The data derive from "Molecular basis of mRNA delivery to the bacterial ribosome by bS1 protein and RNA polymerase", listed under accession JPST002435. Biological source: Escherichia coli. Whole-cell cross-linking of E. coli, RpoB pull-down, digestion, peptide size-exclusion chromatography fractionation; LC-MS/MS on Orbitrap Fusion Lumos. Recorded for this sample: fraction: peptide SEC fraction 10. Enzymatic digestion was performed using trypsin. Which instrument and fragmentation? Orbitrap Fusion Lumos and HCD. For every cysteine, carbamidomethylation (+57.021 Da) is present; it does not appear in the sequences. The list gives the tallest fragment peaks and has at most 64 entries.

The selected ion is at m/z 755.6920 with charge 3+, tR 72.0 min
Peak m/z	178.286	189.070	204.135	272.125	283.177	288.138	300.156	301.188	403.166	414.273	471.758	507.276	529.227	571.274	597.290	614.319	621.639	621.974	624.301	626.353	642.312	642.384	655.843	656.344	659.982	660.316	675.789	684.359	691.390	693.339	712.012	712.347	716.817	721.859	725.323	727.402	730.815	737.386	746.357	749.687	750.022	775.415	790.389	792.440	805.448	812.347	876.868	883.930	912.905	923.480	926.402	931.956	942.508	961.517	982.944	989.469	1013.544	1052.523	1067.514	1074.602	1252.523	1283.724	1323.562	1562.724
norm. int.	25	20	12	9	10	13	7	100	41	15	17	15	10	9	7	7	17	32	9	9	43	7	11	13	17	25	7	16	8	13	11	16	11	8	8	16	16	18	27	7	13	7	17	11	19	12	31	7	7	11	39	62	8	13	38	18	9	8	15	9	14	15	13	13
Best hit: MGVDPWHNWEAHYEVLPGK
Est. probability: 99%
Formula: C105H145N27O28S; Calculated monoisotopic mass: 2264.0473 Da; Error: +3.0 ppm; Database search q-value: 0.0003; From protein: DNA topoisomerase 1 (topA, P06612); Taxon: Escherichia coli; Order not fixed by the main ion series: P5-W6, N8-E10, G18-K19
Peak assignments: [(189.070, "b2"), (204.135, "y2"), (272.125, "GVD internal"), (283.177, "y3-H2O"), (288.138, "b3"), (301.188, "y3"), (403.166, "b4"), (414.273, "y4"), (471.758, "y8^2"), (507.276, "y9^2"), (642.384, "y6"), (659.982, "y16^3"), (660.316, "y16^3 M+1"), (712.012, "y18^3"), (712.347, "y18^3 M+1"), (721.859, "y12^2"), (730.815, "b12^2"), (749.687, "precursor-H2O^3"), (750.022, "precursor-NH3^3"), (790.389, "y13^2"), (805.448, "y7"), (812.347, "b13^2"), (876.868, "b14^2"), (926.402, "b15^2"), (931.956, "y15^2"), (942.508, "y8"), (982.944, "b16^2"), (989.469, "y16^2"), (1013.544, "y9"), (1067.514, "y18^2"), (1252.523, "b10"), (1323.562, "b11")]